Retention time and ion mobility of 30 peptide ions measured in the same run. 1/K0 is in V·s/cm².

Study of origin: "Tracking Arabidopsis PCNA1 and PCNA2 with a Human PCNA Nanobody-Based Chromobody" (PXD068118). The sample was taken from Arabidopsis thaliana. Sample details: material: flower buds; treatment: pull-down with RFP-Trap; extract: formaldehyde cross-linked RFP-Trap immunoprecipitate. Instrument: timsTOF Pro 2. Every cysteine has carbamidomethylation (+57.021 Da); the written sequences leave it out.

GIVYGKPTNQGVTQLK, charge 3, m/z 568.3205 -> 1/K0 0.810, RT 24.0 min
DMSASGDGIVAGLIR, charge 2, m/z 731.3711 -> 1/K0 0.991, RT 61.6 min
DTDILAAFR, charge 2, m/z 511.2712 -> 1/K0 0.867, RT 60.5 min
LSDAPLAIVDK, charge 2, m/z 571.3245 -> 1/K0 0.885, RT 45.4 min
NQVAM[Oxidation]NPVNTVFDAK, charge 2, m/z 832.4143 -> 1/K0 1.070, RT 43.5 min
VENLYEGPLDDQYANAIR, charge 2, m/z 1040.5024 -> 1/K0 1.154, RT 53.7 min
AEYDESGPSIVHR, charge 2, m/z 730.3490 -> 1/K0 0.975, RT 18.3 min
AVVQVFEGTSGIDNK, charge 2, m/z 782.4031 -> 1/K0 1.025, RT 42.7 min
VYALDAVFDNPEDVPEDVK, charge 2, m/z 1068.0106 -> 1/K0 1.215, RT 67.0 min
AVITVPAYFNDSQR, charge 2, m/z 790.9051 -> 1/K0 1.036, RT 53.5 min
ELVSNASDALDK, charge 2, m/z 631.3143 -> 1/K0 0.925, RT 24.7 min
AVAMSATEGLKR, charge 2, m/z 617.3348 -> 1/K0 0.955, RT 17.8 min
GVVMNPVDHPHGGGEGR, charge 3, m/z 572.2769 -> 1/K0 0.828, RT 15.6 min
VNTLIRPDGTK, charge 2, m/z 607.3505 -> 1/K0 0.925, RT 18.0 min
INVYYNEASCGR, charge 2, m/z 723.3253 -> 1/K0 0.981, RT 22.7 min
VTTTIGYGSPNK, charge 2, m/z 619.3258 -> 1/K0 0.924, RT 18.4 min
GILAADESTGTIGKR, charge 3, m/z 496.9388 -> 1/K0 0.808, RT 24.3 min
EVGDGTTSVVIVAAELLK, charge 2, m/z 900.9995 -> 1/K0 1.121, RT 77.9 min
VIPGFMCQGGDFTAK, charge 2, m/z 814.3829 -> 1/K0 1.047, RT 52.0 min
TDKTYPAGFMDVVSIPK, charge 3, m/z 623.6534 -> 1/K0 0.835, RT 62.2 min
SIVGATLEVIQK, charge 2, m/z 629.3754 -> 1/K0 0.940, RT 57.8 min
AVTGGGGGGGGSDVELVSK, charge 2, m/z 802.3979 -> 1/K0 1.023, RT 21.1 min
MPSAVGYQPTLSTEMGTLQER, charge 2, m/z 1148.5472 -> 1/K0 1.223, RT 55.3 min
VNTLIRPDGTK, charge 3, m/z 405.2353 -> 1/K0 0.767, RT 18.1 min
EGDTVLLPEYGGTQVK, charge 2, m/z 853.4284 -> 1/K0 1.095, RT 45.8 min
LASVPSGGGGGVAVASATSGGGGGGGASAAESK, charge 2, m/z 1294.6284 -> 1/K0 1.219, RT 26.4 min
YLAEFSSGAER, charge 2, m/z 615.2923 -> 1/K0 0.888, RT 26.6 min
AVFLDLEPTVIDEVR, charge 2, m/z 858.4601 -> 1/K0 1.102, RT 72.3 min
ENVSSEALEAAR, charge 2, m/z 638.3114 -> 1/K0 0.905, RT 22.2 min
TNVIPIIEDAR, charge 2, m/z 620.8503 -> 1/K0 0.915, RT 52.3 min